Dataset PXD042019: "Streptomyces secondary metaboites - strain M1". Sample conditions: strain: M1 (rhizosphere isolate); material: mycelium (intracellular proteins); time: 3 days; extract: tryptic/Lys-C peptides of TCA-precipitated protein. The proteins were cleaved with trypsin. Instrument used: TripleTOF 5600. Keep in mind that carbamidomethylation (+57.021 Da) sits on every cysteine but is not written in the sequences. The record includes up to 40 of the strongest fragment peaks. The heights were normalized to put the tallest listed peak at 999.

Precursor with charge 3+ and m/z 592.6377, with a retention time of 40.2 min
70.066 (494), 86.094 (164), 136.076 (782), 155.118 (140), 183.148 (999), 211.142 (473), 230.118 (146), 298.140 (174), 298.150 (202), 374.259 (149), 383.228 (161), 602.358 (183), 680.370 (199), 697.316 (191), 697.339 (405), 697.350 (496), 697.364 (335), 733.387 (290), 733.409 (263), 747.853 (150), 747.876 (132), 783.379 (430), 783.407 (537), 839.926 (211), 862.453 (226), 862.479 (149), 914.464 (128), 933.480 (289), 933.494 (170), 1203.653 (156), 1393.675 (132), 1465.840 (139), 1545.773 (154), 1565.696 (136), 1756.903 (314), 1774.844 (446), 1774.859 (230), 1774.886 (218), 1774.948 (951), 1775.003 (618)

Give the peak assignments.
602.358  y5
733.409  y6
862.453  y7
933.480  y8
1393.675  y12
697.339  y12++
747.876  y13++
783.379  y14++
839.926  y15++
211.142  b2
383.228  b4
680.370  b7
914.464  b9
183.148  a2
298.140  int(PEA)
70.066  Imm-P
86.094  Imm-L/I
136.076  Imm-Y

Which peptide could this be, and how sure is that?
PIATPEAYAEMLDRAK
Assignment confidence: high
Also possible: none found

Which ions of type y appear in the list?
y5, y6, y7, y8, y12, y13, y14 and y15.